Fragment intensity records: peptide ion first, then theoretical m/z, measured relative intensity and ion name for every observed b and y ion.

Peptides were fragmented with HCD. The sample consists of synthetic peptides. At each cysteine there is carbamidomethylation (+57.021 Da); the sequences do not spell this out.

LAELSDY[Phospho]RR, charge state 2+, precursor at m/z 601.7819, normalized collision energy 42
175.119 729 y1
185.128 999 b2
314.171 310 b3
388.658 70 y5++
445.200 300 y6++
509.721 130 y7++
545.240 220 y8++
574.250 230 y3
689.277 60 y4
776.309 250 y5
889.393 90 y6

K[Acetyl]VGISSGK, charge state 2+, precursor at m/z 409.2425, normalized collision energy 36
147.113 759 y1
204.134 719 y2
270.181 140 b2
291.166 689 y3
327.203 140 b3
378.198 899 y4
491.282 60 y5
548.304 999 y6
647.372 370 y7

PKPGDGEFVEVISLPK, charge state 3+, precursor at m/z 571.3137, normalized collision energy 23
147.113 20 y1
226.155 340 b2
244.166 310 y2
279.186 50 y5++
328.721 70 y6++
341.164 120 b7++
357.250 110 y3
393.242 80 y7++
414.698 390 b8++
442.776 190 y8++
444.282 350 y4
464.232 619 b9++
495.256 40 b5
516.310 110 y9++
528.753 819 b10++
552.278 20 b6
557.366 559 y5
578.288 519 b11++
634.830 140 b12++
656.434 569 y6
678.346 100 b13++
681.320 170 b7
734.888 80 b14++
743.893 390 y14++
785.477 999 y7
807.940 20 y15++
828.389 300 b8
884.545 210 y8
927.457 150 b9
1031.614 50 y9
1056.500 110 b10
1155.568 40 b11

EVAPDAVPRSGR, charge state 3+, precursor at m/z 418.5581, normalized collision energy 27
229.118 50 b2
286.667 30 y5++
319.172 310 y3
336.201 30 y6++
371.720 280 y7++
429.233 310 y8++
477.759 999 y9++
513.278 639 y10++
562.812 30 y11++
572.326 20 y5

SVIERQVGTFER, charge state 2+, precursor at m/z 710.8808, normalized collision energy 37
175.119 999 y1
187.108 484 b2
300.192 151 b3
304.162 91 y2
429.234 30 b4
451.230 91 y3
496.767 424 y8++
552.278 61 y4
585.336 242 b5
609.299 515 y5
617.831 61 y10++
708.367 303 y6
713.394 151 b6
812.462 151 b7
836.426 515 y7
869.484 151 b8
970.532 212 b9
1117.600 121 b10
1246.643 303 b11

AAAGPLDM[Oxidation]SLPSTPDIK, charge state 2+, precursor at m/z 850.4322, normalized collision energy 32
143.081 90 b2
147.113 120 y1
214.119 40 b3
260.197 300 y2
271.140 60 b4
368.193 20 b5
375.224 30 y3
472.277 629 y4
481.277 50 b6
573.324 90 y5
596.304 40 b7
660.356 60 y6
715.366 290 y13++
743.339 20 b8
743.877 90 y14++
757.409 999 y7
779.395 30 y15++
830.371 20 b9
870.493 110 y8
943.455 50 b10
957.525 170 y9
1104.561 90 y10
1127.540 10 b12
1219.588 140 y11
1332.672 30 y12
1429.724 30 y13
1486.746 20 y14

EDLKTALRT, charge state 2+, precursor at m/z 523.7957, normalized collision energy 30
120.066 30 y1
245.077 260 b2
276.167 40 y2
345.219 180 y6++
358.161 50 b3
389.251 70 y3
401.761 549 y7++
459.274 150 y8++
460.288 290 y4
464.267 210 b8++
486.256 20 b4
561.336 999 y5
587.304 30 b5
689.430 280 y6
802.515 70 y7

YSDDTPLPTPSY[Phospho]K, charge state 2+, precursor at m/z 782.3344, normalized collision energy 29
147.113 90 y1
251.103 50 b2
366.130 30 b3
481.157 60 b4
574.227 440 y4
582.204 130 b5
772.328 689 y6
885.412 150 y7
982.465 999 y8
990.441 50 b9
1083.512 50 y9
1313.566 50 y11

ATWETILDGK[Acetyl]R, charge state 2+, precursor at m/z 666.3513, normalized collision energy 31
173.092 60 b2
175.119 90 y1
345.224 20 y2
359.171 50 b3
402.246 529 y3
488.214 70 b4
517.273 430 y4
580.309 30 y9++
589.262 70 b5
630.357 909 y5
702.346 20 b6
743.441 500 y6
844.489 999 y7
973.531 519 y8
1159.611 170 y9

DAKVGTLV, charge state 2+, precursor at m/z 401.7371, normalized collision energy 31
118.086 999 y1
187.071 100 b2
231.170 180 y2
315.166 120 b3
414.235 160 b4
471.256 110 b5
572.304 460 b6
616.403 210 y6
685.388 140 b7

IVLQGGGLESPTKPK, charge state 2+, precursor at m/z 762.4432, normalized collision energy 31
147.113 60 y1
213.160 779 b2
244.166 390 y2
326.244 150 b3
372.261 50 y3
454.302 50 b4
473.308 10 y4
511.324 20 b5
535.796 50 y11++
570.361 210 y5
599.825 210 y12++
625.367 30 b7
656.367 589 y13++
657.393 230 y6
705.901 120 y14++
738.451 20 b8
786.436 160 y7
867.493 30 b9
899.520 40 y8
954.525 30 b10
956.541 120 y9
1013.563 210 y10
1070.584 999 y11
1198.643 260 y12
1280.721 20 b13
1311.727 260 y13